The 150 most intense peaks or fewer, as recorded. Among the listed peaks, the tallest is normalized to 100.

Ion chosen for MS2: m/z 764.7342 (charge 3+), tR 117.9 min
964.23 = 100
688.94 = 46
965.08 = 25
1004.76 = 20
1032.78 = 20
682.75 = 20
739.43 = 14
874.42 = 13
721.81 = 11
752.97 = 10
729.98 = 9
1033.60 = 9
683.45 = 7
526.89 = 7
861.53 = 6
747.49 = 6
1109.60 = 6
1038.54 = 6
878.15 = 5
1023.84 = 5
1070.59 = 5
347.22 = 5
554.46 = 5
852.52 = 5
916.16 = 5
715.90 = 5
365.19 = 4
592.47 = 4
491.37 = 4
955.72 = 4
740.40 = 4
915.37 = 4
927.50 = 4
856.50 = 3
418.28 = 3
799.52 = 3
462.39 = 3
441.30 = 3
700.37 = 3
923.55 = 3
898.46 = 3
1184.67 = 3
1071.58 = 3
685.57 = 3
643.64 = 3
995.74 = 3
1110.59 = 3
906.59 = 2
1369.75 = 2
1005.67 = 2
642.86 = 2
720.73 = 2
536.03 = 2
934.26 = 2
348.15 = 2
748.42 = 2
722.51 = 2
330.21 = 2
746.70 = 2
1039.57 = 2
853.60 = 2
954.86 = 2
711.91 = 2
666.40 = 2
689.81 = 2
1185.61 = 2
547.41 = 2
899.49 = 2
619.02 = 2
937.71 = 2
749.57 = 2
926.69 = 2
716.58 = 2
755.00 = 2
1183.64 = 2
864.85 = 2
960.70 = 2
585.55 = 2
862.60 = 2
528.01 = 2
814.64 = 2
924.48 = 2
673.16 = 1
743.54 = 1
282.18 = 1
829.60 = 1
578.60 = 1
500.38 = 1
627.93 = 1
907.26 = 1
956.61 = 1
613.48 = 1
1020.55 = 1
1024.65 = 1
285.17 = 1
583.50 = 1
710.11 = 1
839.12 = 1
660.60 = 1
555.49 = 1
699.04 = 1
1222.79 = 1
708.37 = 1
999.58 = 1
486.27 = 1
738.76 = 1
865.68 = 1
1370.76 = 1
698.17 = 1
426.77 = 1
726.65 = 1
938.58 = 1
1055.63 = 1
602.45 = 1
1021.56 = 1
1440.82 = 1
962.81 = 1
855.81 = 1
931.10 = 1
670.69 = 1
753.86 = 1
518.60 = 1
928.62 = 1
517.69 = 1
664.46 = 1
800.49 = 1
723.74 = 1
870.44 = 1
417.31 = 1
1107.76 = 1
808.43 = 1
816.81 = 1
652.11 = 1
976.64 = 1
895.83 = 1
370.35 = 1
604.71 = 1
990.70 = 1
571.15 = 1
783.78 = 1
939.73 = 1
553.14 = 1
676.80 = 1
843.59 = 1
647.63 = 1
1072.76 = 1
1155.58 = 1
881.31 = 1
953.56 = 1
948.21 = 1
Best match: ERLSPSEVTAIADALGQLRHE
How sure: confident, 99%
Modifications: none
Formula: C97H162N30O34
Precursor error: -2.7 ppm
Matched intensity: 29%
Bonds covered: 12 of 20
Protein match: Uncharacterized protein (NWMN_1818, A0A0H3KDS2)
Position in protein: 46-66
Taxon: Staphylococcus aureus
Precursor neutral mass: 2291.181 Da
Fragment assignments: y3 (441.30) | y4 (554.46) | y6 (739.43) | y7 (852.52) | y8 (923.55) | y8(2+) (462.39) | y9 (1038.54) | y10 (1109.60) | y14(2+) (747.49) | y20(3+) (721.81) | b7 (799.52) | b8 (898.46) | b10 (1070.59) | b11(2+) (592.47) | b13 (1369.75) | b13(2+) (685.57) | b19(2+) (1004.76) | y8-NH3 (906.59) | y13-H2O(2+) (688.94) | y4 isotope (555.49) | y6 isotope (740.40) | b7 isotope (800.49) | y7 isotope (853.60) | b8 isotope (899.49) | y8 isotope (924.48) | y9 isotope (1039.57) | b10 isotope (1071.58) | y10 isotope (1110.59) | b13 isotope (1370.76)

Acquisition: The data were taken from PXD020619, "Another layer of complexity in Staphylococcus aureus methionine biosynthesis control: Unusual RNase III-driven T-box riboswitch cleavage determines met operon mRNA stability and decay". The origin of the sample is Staphylococcus aureus subsp. aureus str. Newman. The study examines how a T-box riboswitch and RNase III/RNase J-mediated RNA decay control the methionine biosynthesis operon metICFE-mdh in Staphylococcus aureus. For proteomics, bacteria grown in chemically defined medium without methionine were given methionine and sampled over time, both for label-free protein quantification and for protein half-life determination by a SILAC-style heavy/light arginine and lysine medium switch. For digestion, trypsin was used. Precursors were fragmented using CID. Fragments were measured at unit resolution, so match them within 0.5 m/z.